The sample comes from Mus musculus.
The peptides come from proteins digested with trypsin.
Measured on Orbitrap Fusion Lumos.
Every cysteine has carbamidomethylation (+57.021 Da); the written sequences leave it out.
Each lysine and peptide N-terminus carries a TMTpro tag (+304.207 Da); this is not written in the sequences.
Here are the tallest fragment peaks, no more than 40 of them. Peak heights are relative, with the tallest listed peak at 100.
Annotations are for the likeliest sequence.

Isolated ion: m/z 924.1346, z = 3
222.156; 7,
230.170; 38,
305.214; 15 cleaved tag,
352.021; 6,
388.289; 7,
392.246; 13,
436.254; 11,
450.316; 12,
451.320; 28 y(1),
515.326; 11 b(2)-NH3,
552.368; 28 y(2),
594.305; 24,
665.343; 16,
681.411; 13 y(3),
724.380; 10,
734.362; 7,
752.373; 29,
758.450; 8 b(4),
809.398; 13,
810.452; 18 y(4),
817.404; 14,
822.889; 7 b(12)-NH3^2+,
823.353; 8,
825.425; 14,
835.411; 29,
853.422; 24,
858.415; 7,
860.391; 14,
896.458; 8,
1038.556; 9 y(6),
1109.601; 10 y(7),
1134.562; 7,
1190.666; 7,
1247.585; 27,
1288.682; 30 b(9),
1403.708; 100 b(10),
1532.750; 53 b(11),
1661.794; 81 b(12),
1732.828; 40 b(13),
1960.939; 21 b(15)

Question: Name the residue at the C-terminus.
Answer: Lysine, K.

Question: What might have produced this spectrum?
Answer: ARPETVTNDDEEALDEETK
Probability: 0.99
Other candidates: none

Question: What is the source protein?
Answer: RNA-binding protein 25 (Rbm25, B2RY56), residues 182 to 200.

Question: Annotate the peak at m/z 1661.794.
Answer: m/z 1661.794: b(12), the first 12 residues (ARPETVTNDDEE), charge 1+.